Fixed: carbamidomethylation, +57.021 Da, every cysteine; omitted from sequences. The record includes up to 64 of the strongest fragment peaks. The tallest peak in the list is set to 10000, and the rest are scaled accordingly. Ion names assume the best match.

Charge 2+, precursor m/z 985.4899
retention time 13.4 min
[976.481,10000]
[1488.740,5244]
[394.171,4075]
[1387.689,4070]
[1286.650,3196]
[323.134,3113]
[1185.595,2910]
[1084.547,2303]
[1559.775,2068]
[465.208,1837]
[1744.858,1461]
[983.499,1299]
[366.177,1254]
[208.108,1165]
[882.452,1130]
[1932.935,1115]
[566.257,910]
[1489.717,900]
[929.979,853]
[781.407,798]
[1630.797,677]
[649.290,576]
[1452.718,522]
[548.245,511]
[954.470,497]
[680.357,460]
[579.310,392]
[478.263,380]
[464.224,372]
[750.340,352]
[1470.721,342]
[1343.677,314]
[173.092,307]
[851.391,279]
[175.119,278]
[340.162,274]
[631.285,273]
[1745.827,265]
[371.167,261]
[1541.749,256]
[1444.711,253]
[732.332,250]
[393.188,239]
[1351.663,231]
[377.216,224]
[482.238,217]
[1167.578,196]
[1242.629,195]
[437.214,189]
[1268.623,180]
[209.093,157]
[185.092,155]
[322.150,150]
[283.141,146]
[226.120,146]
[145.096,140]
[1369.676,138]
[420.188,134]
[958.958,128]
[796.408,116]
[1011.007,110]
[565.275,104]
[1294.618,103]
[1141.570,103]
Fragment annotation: {"175.119": "y1 +R", "377.216": "y3 +TT", "478.263": "y4 +T", "579.310": "y5 +T", "680.357": "y6 +T", "781.407": "y7 +T", "882.452": "y8 +T", "983.499": "y9 +T", "1084.547": "y10 +T", "1185.595": "y11 +T", "1286.650": "y12 +T", "1387.689": "y13 +T", "1488.740": "y14 +T", "1559.775": "y15 +A", "1630.797": "y16 +A", "1744.858": "y17 +N", "226.120": "b2 +QP", "340.162": "b3 +N", "482.238": "b5 +AA", "1167.578": "y11-H2O", "1268.623": "y12-H2O", "1369.676": "y13-H2O", "1470.721": "y14-H2O", "1541.749": "y15-H2O", "208.108": "b2-H2O", "209.093": "b2-NH3", "322.150": "b3-H2O", "323.134": "b3-NH3", "393.188": "b4-H2O", "394.171": "b4-NH3", "464.224": "b5-H2O", "465.208": "b5-NH3", "565.275": "b6-H2O", "566.257": "b6-NH3", "976.481": "p-H2O++", "145.096": "AT-CO internal", "173.092": "AT internal", "283.141": "PNA internal"}
Peptide candidates: {"QPNAATTTTTTTTTTTTTR": "99%"}
Modifications: none
Formula: C78H136N24O35
Matched intensity: 84%
Bond coverage: 16 of 18
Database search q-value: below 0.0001
Protein: Phosphoinositide phospholipase C (SMACR_07075, A0A8S8ZLH2)
Protein positions: 236-254
Order taken from the database: Q1-P2

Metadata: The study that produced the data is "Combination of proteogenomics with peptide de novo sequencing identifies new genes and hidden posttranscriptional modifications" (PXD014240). This sample is of Sordaria macrospora origin. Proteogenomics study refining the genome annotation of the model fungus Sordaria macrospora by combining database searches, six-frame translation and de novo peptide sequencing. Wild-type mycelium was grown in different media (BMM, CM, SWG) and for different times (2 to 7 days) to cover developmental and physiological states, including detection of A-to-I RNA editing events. Conditions of this sample: strain: R19027 (wild type); genotype: wild type; genome: PRJNA391581; material: mycelium; time: 7 days; medium: BMM liquid medium; method: trypsin digestion, pH 8. Enzyme: trypsin.